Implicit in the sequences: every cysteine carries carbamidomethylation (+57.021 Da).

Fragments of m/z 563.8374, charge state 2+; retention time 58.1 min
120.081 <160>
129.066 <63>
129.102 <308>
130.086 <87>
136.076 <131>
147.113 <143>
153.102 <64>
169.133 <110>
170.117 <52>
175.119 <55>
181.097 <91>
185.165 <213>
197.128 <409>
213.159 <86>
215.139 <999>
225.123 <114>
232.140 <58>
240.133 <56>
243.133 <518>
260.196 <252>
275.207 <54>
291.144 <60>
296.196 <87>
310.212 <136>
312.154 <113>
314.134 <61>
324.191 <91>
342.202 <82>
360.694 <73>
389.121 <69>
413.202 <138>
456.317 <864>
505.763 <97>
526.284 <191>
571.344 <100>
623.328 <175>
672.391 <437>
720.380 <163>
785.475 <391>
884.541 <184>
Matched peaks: 147.113 is y1 +K; 260.196 is y2 +I; 456.317 is y4 +PV; 571.344 is y5 +D; 672.391 is y6 +T; 785.475 is y7 +I; 884.541 is y8 +V; 243.133 is b2 +EL; 342.202 is b3 +V; 129.102 is y1-H2O; 130.086 is y1-NH3; 225.123 is b2-H2O; 324.191 is b3-H2O; 215.139 is a2; 169.133 is int PV-CO; 185.165 is int LV-CO; 197.128 is int PV; 213.159 is int LV; 310.212 is int PVI; 312.154 is int DPV; 314.134 is int TDP; 413.202 is int TDPV
Potential peptides:
1. ELVITDPVIK | confident
Modified residues: none
Formula: C52H91N11O16
Calculated monoisotopic mass: 1125.6645 Da
Precursor mass error: -3.8 ppm
Matched intensity: 77%
Bonds covered: 7 of 9
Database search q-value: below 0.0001
Protein's organism: Mus musculus
Neutral mass: 1125.660 Da
Stretches of unproven order: E1-L2, P7-V8

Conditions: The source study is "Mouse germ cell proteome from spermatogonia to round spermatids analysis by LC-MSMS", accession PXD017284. Species of origin: Mus musculus. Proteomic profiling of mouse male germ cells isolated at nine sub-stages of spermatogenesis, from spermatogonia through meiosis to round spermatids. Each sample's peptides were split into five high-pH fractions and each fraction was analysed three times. The digest was prepared with trypsin. Measured on Q Exactive HF (HCD).